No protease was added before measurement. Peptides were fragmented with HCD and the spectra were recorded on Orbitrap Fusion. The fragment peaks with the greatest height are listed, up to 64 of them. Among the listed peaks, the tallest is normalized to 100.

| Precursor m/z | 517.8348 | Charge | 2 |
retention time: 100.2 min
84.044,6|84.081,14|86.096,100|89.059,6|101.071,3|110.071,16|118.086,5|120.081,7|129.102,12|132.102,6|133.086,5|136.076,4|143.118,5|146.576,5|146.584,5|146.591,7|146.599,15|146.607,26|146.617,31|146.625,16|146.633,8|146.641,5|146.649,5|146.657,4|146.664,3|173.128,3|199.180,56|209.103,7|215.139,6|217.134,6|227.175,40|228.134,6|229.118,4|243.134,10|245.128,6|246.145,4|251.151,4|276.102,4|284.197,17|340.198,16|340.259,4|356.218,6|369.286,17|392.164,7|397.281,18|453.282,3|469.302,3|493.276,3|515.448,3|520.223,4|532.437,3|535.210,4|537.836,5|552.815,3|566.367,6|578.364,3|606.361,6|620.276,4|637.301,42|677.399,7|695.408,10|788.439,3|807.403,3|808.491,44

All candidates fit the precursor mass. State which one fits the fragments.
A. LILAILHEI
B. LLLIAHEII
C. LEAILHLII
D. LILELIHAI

Select D (LILELIHAI).

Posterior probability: 0.99
Identified fragments: 86.096 (immonium L/I), 199.180 (a2), 808.491 (y7), 227.175 (b2), 110.071 (immonium H), 340.198 (y3), 695.408 (y6), 243.134 (internal-LE), 209.103 (internal-HA), 677.399 (y6-H2O), 566.367 (y5), 132.102 (y1), 84.044 (immonium E-H2O), 215.139 (internal-LE-CO), 356.218 (internal-ILE), 340.259 (b3), 251.151 (internal-IH), 453.282 (y4), 469.302 (b4), 493.276 (internal-ELIH)